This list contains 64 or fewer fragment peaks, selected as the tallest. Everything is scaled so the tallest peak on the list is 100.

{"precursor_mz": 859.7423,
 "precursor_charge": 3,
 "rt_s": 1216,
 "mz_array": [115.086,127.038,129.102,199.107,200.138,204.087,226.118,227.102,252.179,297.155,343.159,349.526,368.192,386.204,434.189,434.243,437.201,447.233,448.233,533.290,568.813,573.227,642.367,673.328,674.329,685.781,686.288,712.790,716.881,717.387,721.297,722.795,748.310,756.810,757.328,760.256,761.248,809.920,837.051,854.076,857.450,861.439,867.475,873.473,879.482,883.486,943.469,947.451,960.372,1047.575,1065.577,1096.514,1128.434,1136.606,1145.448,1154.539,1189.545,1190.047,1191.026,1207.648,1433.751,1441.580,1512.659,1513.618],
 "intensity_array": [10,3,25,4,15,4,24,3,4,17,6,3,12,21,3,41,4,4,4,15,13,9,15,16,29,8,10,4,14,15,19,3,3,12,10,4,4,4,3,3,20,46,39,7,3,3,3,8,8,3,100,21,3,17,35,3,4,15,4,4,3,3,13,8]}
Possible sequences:
* AKADPDC(+57.02)SN(+0.98)GQPQAAPTPGAPQNRK (80%)
* AKADPDC(+57.02)SNGQ(+0.98)PQAAPTPGAPQNRK (10%)
From protein: Splicing factor YJU2 (YJU2, Q9BW85)
Location: 269-293
Organism: Homo sapiens
Ions assigned (first sequence):
m/z 1065.577: y10
m/z 434.243: y8²⁺
m/z 867.475: y8
m/z 1145.448: b11
m/z 129.102: y1-H2O
m/z 226.118: internal QP
m/z 1096.514: y21²⁺
m/z 386.204: b4
m/z 721.297: b14²⁺
m/z 1136.606: y11
m/z 297.155: internal PQA
m/z 200.138: b2
m/z 533.290: y10²⁺
m/z 642.367: y5
m/z 717.387: y14²⁺ 13C
m/z 716.881: y14²⁺
m/z 1512.659: b15
m/z 568.813: y11²⁺
m/z 756.810: b15²⁺
m/z 368.192: b4-H2O
m/z 686.288: b13²⁺ 13C
m/z 573.227: b11²⁺
m/z 960.372: b9
m/z 685.781: b13²⁺
m/z 1207.648: y12
m/z 199.107: internal PT
m/z 712.790: b14-NH3²⁺
m/z 1189.545: y23²⁺
m/z 1128.434: b11-NH3
m/z 854.076: parent-NH3³⁺
m/z 748.310: b15-NH3²⁺
m/z 1441.580: b14
m/z 1047.575: y10-H2O

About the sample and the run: Source organism: Homo sapiens. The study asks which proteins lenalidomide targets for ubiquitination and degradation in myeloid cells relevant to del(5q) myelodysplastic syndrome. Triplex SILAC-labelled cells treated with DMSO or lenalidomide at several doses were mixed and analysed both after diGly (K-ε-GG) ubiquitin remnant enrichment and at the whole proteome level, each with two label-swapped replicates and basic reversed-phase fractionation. The protein sample was treated with trypsin for digestion. Fragmentation used: HCD.